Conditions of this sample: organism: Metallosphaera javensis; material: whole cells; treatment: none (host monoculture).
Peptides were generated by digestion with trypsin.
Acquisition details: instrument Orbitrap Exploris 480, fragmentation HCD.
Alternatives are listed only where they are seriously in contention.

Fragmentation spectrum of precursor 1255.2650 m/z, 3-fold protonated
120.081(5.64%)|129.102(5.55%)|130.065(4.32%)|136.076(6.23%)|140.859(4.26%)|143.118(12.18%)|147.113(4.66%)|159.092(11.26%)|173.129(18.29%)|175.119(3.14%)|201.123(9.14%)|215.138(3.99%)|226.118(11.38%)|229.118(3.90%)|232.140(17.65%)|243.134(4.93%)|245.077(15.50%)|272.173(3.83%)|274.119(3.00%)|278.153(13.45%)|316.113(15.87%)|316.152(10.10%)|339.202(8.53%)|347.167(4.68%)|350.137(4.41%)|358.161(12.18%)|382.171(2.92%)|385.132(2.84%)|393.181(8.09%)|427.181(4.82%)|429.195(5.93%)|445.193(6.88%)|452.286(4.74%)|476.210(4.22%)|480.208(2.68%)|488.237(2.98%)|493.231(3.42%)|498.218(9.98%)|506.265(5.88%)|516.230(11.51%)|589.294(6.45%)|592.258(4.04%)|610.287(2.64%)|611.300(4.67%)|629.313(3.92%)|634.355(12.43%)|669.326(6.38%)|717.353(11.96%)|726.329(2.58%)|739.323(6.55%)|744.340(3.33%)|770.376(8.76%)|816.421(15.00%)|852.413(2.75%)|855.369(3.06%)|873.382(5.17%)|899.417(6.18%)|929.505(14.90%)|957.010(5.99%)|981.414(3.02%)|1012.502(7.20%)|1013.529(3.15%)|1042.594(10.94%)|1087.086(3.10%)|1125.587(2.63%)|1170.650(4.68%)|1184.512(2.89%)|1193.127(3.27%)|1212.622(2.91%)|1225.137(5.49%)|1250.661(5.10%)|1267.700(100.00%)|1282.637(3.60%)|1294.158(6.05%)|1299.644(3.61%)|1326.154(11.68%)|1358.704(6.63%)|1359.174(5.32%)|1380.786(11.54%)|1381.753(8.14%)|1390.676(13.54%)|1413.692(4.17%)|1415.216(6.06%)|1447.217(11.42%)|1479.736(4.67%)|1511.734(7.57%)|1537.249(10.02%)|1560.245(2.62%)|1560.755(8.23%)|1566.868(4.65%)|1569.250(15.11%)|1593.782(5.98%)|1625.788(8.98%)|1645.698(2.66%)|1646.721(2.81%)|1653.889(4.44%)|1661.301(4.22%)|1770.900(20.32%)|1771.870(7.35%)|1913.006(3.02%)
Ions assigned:
- 175.119: y1
- 232.140: y2
- 347.167: y3
- 476.210: y4
- 589.294: y5
- 717.353: y6
- 816.421: y7
- 929.505: y8
- 1042.594: y9
- 1170.650: y10
- 1267.700: y11
- 634.355: y11^2
- 1380.786: y12
- 1566.868: y13
- 1653.889: y14
- 243.134: b2
- 358.161: b3
- 592.258: b5
- 739.323: b6
- 852.413: b7
- 1646.721: b14
- 215.138: a2
- 316.152: internal LSD
- 339.202: internal LPQ
- 350.137: internal DYA
- 452.286: internal LPQL
- 120.081: immonium F
- 136.076: immonium Y
- 159.092: immonium W
Assignment: LEDYAFLSDYGEKDEFGMSWLPQLLVQLEDGR [99%]
Modified residues: none
Calculated mass: 3762.7763 Da
Explained intensity: 40%
Bond coverage: 20 of 31
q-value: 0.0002